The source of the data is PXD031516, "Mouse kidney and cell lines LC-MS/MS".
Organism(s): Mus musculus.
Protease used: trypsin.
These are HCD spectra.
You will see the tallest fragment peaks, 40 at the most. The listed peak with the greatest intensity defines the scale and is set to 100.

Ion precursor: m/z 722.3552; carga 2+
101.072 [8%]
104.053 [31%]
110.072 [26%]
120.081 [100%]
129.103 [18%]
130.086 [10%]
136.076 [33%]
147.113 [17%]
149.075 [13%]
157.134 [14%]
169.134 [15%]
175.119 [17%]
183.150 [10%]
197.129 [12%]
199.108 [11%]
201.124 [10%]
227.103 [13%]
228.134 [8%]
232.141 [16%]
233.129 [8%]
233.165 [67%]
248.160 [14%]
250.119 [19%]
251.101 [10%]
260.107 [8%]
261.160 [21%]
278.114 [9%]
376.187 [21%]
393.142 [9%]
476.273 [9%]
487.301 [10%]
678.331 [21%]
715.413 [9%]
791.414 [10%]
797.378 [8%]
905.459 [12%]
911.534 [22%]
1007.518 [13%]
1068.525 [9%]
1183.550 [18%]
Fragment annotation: 120.081 imm. F | 129.103 y1-H2O | 130.086 y1-NH3 | 136.076 imm. Y | 147.113 y1 | 201.124 internal LS | 228.134 internal NL | 233.165 a2 | 248.160 y2 | 250.119 internal YN-CO | 261.160 b2 | 278.114 internal YN | 376.187 b3 | 393.142 internal DYN | 476.273 y4 | 678.331 y6 | 791.414 y7 | 905.459 y8 | 1068.525 y9 | 1183.550 y10
Suggested sequence: FLDYNLSDDITK [99%]
Modifications: none
Elemental formula: C65H98N14O23
Theoretical neutral mass: 1442.6929 Da
Precursor error: +2.0 ppm
Cleavages seen: 8 of 11
Protein: Mini-chromosome maintenance complex-binding protein (Mcmbp, Q8R3C0)
Organism: Mus musculus